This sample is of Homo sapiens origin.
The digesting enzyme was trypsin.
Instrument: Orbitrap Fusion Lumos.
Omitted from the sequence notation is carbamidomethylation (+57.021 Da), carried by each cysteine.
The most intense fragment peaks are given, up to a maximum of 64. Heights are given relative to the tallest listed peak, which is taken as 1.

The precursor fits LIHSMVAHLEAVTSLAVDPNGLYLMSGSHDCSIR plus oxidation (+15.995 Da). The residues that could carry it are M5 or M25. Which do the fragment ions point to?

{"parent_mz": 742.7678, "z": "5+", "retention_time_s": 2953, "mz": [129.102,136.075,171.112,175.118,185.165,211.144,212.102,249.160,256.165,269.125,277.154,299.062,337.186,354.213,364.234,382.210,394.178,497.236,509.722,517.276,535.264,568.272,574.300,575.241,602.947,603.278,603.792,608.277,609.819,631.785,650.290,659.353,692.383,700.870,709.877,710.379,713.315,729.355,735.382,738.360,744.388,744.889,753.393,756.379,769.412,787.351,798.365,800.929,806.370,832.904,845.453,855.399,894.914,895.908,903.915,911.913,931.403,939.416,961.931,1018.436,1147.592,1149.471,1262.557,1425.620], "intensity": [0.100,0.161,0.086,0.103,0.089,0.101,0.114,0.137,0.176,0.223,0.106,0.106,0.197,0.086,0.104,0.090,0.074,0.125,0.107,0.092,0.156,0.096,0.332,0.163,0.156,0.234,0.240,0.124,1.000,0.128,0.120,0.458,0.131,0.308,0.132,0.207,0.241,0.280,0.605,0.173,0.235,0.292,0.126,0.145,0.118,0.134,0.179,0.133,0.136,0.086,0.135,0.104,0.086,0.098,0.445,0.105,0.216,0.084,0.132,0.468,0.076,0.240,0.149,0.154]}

The modified residue is M5: LIHSM[+15.9949]VAHLEAVTSLAVDPNGLYLMSGSHDCSIR. Localization to M5 is in line with b11²⁺ at 609.819, b12²⁺ at 659.353 and y16²⁺ at 903.915; localization to M25 is not.

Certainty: 98%
Peak annotations: 175.118 [y1], 535.264 [y4], 650.290 [y5], 787.351 [y6], 394.178 [y6²⁺], 931.403 [y8], 1018.436 [y9], 509.722 [y9²⁺], 1149.471 [y10], 575.241 [y10²⁺], 1262.557 [y11], 631.785 [y11²⁺], 1425.620 [y12], 713.315 [y12²⁺], 798.365 [y14²⁺], 855.399 [y15²⁺], 903.915 [y16²⁺], 602.947 [y16³⁺], 364.234 [b3], 1147.592 [b10], 574.300 [b10²⁺], 609.819 [b11²⁺], 659.353 [b12²⁺], 709.877 [b13²⁺], 753.393 [b14²⁺], 845.453 [b16²⁺], 894.914 [y16-H2O²⁺], 700.870 [b13-H2O²⁺], 744.388 [b14-H2O²⁺], 800.929 [b15-H2O²⁺], 171.112 [int VA], 212.102 [int PN], 249.160 [int LY-CO], 269.125 [int PNG], 277.154 [int LY], 382.210 [int PNGL], 136.075 [immonium Y], 603.278 [y16³⁺ isotope], 710.379 [b13²⁺ isotope], 744.889 [b14-H2O²⁺ isotope]